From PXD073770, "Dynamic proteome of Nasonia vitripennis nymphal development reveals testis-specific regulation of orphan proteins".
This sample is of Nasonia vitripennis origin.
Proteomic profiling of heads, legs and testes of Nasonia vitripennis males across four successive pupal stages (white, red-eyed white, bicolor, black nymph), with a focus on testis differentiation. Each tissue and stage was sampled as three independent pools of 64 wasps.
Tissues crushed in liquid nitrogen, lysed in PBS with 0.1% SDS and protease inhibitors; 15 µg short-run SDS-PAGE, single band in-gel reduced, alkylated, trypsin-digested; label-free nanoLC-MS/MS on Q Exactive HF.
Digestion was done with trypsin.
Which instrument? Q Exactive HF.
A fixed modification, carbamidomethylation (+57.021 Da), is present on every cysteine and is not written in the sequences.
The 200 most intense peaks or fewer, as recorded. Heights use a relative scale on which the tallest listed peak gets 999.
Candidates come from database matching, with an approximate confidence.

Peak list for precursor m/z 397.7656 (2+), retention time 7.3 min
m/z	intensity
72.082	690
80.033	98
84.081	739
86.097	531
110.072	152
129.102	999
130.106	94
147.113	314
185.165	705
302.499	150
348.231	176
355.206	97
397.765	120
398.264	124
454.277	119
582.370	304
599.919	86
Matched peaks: 147.113 y1, 355.206 y3, 454.277 y4, 582.370 y5, 348.231 y6 2+, 129.102 y1-H2O, 185.165 a2, 397.765 prec 2+, 72.082 imm(V), 84.081 imm(K-NH3), 86.097 imm(L/I), 110.072 imm(H), 130.106 y1-H2O iso1
Suggested sequence: VLKVHAK
Est. probability: 99%
PTMs: none; Monoisotopic mass: 793.5174 Da; Protein match: Peptidase S1 domain-containing protein (A0A7M7HGU3); Residues: 596-602; Neutral mass: 793.517 Da